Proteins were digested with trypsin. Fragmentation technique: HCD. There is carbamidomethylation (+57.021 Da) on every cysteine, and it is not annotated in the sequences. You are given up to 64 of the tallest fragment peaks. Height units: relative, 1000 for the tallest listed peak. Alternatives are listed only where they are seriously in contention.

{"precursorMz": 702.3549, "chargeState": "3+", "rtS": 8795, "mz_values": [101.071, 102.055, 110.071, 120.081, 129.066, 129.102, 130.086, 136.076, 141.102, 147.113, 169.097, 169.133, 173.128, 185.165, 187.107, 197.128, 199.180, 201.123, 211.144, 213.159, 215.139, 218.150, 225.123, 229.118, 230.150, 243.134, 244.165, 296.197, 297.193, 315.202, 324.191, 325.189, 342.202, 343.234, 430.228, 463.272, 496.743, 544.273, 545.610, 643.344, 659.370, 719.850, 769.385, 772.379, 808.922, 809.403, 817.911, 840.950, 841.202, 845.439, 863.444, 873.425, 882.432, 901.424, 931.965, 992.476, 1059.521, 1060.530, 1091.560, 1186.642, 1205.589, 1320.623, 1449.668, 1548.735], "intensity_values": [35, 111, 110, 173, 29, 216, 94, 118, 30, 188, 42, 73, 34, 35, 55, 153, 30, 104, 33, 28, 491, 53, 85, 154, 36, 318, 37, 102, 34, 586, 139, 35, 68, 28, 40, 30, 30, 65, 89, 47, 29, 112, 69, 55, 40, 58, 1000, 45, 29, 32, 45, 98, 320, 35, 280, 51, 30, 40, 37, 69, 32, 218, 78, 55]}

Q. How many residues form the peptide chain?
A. A total of 18 residues.

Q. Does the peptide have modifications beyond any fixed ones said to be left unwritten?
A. No modifications to list.

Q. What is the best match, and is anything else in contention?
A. ELVEPVSRFFEEVNDPAK
Match confidence: very high

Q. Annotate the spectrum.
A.
y1: 147.113
y2: 218.150
y3: 315.202
y4: 430.228
y5: 544.273
y6: 643.344
y7: 772.379
y8: 901.424
y12++: 719.850
y13++: 769.385
y14++: 817.911
y15++: 882.432
y16++: 931.965
b2: 243.134
b3: 342.202
y1-H2O: 129.102
y1-NH3: 130.086
y2-NH3: 201.123
y3-H2O: 297.193
y14-NH3++: 809.403
y15-H2O++: 873.425
b2-H2O: 225.123
b3-H2O: 324.191
a1: 102.055
a2: 215.139
internal PA-CO: 141.102
internal PA: 169.097
internal PV-CO: 169.133
internal LV-CO: 185.165
internal VS: 187.107
internal PV: 197.128
internal LV: 213.159
internal VE: 229.118
immonium F: 120.081

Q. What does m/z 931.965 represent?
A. m/z 931.965: y16++, the last 16 residues (VEPVSRFFEEVNDPAK), charge 2+.

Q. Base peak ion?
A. That's y14++ at m/z 817.911, in other words the last 14 residues (PVSRFFEEVNDPAK), charge 2+.

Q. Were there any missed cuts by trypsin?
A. Missed sites: 1, after R8.